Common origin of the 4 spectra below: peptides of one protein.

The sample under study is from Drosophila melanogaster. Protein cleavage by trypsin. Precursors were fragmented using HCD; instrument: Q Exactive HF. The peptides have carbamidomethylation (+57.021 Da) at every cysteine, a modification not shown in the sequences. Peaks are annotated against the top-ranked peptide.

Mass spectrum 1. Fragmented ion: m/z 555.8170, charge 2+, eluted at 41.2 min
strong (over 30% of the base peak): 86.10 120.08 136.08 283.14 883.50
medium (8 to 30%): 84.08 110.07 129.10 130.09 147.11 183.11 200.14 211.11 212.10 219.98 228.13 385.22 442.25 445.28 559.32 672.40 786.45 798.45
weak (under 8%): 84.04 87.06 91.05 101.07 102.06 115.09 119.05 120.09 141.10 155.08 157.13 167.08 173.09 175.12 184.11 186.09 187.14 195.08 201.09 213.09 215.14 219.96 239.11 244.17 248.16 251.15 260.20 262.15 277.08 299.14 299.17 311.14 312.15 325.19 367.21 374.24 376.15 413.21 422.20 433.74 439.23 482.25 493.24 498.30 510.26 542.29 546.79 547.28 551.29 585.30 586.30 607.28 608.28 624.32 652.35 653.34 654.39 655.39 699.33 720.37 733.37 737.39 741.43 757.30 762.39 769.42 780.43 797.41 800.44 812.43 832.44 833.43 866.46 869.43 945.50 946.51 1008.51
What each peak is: 147.11 = y1 +K; 260.20 = y2 +L; 374.24 = y3 +N; 445.28 = y4 +A; 559.32 = y5 +N; 672.40 = y6 +L; 786.45 = y7 +N; 883.50 = y8 +P; 442.25 = y8++; 228.13 = b2 +IN; 325.19 = b3 +P; 439.23 = b4 +N; 737.39 = b7 +LNA; 129.10 = y1-H2O; 130.09 = y1-NH3; 542.29 = y5-NH3; 769.42 = y7-NH3; 866.46 = y8-NH3; 433.74 = y8-NH3++; 211.11 = b2-NH3; 422.20 = b4-NH3; 720.37 = b7-NH3; 833.43 = b8-H2O; 946.51 = b9-H2O; 200.14 = a2; 184.11 = NP-CO internal; 186.09 = NA internal; 212.10 = NP internal; 299.17 = LNA internal; 413.21 = NLNA internal; 510.26 = PNLNA internal; 84.08 = immonium K-NH3; 86.10 = immonium L/I; 87.06 = immonium N
Suggested sequence: INPNLNANLK
Certainty: 99%
Not ruled out: none

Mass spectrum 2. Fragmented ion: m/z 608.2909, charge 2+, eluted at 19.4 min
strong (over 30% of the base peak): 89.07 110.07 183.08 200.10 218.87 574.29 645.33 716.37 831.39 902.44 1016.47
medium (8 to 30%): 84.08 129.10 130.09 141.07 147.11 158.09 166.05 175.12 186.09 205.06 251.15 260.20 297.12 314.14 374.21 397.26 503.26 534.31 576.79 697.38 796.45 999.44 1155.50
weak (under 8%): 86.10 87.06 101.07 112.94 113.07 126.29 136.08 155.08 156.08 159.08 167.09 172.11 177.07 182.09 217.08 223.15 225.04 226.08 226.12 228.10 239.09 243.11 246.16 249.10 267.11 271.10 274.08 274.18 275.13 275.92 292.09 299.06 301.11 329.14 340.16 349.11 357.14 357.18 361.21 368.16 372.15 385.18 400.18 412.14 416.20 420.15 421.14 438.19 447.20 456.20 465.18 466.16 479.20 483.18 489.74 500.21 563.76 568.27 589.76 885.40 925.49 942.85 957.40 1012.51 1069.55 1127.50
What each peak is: 175.12 = y1 +R; 246.16 = y2 +A; 374.21 = y3 +Q; 503.26 = y4 +E; 574.29 = y5 +A; 645.33 = y6 +A; 716.37 = y7 +A; 831.39 = y8 +D; 416.20 = y8++; 902.44 = y9 +A; 1016.47 = y10 +N; 200.10 = b2 +AQ; 314.14 = b3 +N; 385.18 = b4 +A; 500.21 = b5 +D; 158.09 = y1-NH3; 357.18 = y3-NH3; 885.40 = y9-NH3; 999.44 = y10-NH3; 1127.50 = y11-NH3; 563.76 = y11-H2O++; 182.09 = b2-H2O; 183.08 = b2-NH3; 297.12 = b3-NH3; 368.16 = b4-NH3; 483.18 = b5-NH3; 172.11 = a2; 186.09 = NA internal; 243.11 = QN internal; 301.11 = NAD internal; 329.14 = AEQ internal; 372.15 = NADA internal; 400.18 = AAEQ internal; 87.06 = immonium N; 101.07 = immonium Q
Suggested sequence: AQNADAAAEQAR
Certainty: 99%
Not ruled out: none

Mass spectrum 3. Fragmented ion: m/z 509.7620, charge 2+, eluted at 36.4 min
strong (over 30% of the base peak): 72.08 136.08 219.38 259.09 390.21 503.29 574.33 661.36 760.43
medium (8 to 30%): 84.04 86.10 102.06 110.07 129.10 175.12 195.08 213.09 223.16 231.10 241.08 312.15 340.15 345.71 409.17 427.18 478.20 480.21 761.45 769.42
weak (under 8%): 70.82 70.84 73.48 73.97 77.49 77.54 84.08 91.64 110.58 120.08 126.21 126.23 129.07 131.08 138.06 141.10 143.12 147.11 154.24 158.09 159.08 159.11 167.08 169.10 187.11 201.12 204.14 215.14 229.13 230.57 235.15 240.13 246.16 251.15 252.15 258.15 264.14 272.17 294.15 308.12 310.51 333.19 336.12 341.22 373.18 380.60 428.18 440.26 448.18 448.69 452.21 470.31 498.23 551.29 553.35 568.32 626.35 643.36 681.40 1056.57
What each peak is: 175.12 = y1 +R; 246.16 = y2 +A; 333.19 = y3 +S; 390.21 = y4 +G; 503.29 = y5 +L; 252.15 = y5++; 574.33 = y6 +A; 661.36 = y7 +S; 760.43 = y8 +V; 259.09 = b2 +EE; 158.09 = y1-NH3; 229.13 = y2-NH3; 373.18 = y4-NH3; 643.36 = y7-H2O; 241.08 = b2-H2O; 340.15 = b3-H2O; 427.18 = b4-H2O; 102.06 = a1; 231.10 = a2; 131.08 = SA-CO internal; 159.08 = SA internal; 159.11 = VS-CO internal; 169.10 = VS-H2O internal; 187.11 = VS internal; 240.13 = VSA-H2O internal; 258.15 = VSA internal; 72.08 = immonium V; 84.04 = immonium E-H2O; 86.10 = immonium L/I
Suggested sequence: EEVSALGSAR
Certainty: 99%
Not ruled out: none

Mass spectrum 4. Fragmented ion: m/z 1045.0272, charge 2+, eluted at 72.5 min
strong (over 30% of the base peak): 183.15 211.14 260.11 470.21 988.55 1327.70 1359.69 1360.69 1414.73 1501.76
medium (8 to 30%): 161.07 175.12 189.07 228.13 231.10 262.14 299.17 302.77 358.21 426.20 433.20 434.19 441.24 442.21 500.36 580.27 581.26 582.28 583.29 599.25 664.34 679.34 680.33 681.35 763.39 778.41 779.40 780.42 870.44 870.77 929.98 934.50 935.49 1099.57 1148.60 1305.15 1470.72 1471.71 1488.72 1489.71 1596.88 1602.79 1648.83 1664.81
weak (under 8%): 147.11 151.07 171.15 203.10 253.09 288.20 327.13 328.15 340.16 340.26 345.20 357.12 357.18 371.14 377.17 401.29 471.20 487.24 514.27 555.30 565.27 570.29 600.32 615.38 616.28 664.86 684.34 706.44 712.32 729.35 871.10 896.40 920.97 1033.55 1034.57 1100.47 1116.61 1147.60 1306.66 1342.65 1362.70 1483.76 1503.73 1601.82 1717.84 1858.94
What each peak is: 175.12 = y1 +R; 288.20 = y2 +L; 401.29 = y3 +L; 500.36 = y4 +V; 615.38 = y5 +D; 988.55 = y8 +PFE; 1116.61 = y9 +Q; 1327.70 = y11 +PN; 1414.73 = y12 +S; 1501.76 = y13 +S; 1648.83 = y14 +F; 929.98 = y16++ +PL; 231.10 = b2 +TE; 328.15 = b3 +P; 1099.57 = y9-NH3; 1483.76 = y13-H2O; 920.97 = y16-H2O++; 570.29 = b5-H2O; 203.10 = a2; 340.16 = PNQ internal; 358.21 = PLF internal
Suggested sequence: TEPLFSSPNQPFEDVLLR
Certainty: 90%
Not ruled out: none
Probably co-isolated: GMALNLEPDNVGVVVFGNDK (2+), giving 147.11 = y1; 189.07 = b2; 260.11 = b3; 262.14 = y2; 433.20 = y4; 487.24 = b5; 580.27 = y5; 600.32 = b6; 679.34 = y6; 778.41 = y7; 934.50 = y9; 1359.69 = y13; 1601.82 = y15

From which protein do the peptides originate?
Junctophilin (jp, Q966S5).

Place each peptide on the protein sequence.
AQNADAAAEQAR (442-453), INPNLNANLK (640-649), TEPLFSSPNQPFEDVLLR (893-910), EEVSALGSAR (989-998).

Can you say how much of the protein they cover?
5% of the protein: 50 of 1054 residues.